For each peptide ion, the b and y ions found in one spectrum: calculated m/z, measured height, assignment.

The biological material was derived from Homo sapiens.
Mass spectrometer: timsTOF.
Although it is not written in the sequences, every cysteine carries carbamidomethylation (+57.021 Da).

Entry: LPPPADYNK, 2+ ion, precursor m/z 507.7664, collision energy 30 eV
707.336 | 100 y6
424.219 | 74 y3
804.389 | 54 y7
610.283 | 52 y5
539.246 | 46 y4
211.144 | 41 b2
261.156 | 40 y2

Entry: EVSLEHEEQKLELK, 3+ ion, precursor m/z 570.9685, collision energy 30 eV
698.378 | 100 y11++
502.324 | 98 y4
791.428 | 97 y13++
741.894 | 80 y12++
577.314 | 76 y9++
695.336 | 75 b6
641.836 | 69 y10++
1016.562 | 27 y8
887.520 | 8 y7

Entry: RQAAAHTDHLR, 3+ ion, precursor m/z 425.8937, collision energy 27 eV
427.241 | 100 b4
641.337 | 70 y5
356.204 | 64 b3
498.278 | 63 b5
496.257 | 61 y9++
425.262 | 55 y3
851.412 | 39 b8
736.385 | 36 b7
540.289 | 26 y4

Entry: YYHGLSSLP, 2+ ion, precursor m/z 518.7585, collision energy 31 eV
229.155 | 100 y2
634.298 | 77 b5
521.214 | 51 b4
808.362 | 48 b7
721.330 | 28 b6
464.193 | 27 b3
921.446 | 21 b8